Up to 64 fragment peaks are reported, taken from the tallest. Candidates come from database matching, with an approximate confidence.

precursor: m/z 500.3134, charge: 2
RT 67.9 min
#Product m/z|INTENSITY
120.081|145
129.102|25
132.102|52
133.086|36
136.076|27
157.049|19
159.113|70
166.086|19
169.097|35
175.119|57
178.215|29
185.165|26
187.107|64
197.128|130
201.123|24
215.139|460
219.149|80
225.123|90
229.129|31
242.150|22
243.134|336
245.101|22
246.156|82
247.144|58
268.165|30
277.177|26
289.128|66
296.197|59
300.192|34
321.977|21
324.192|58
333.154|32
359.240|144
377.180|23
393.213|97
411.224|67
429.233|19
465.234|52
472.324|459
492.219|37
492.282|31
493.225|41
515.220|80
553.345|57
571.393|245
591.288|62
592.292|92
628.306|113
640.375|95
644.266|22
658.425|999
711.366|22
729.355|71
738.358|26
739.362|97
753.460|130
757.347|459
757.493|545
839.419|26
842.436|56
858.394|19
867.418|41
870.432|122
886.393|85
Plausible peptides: {"ELVSVLIAR": "secure"}
Precursor error: -0.2 ppm
Bond coverage: 7 of 8
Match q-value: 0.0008
Organism: Homo sapiens
Precursor neutral mass: 998.612 Da
Matched peaks: 159.113 int(VS-CO), 169.097 int(VS-H2O), 175.119 y(1), 187.107 int(VS), 215.139 a(2), 225.123 b(2)-H2O, 229.129 y(2)-NH3, 243.134 b(2), 246.156 y(2), 300.192 int(LVS), 324.192 b(3)-H2O, 359.240 y(3), 411.224 b(4)-H2O, 429.233 b(4), 472.324 y(4), 571.393 y(5), 658.425 y(6), 757.493 y(7)

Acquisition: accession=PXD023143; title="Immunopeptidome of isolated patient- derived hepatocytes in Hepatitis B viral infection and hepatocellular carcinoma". The sample material stems from Homo sapiens. Undigested sample; no protease applied. Instrument: Orbitrap Fusion Lumos, HCD.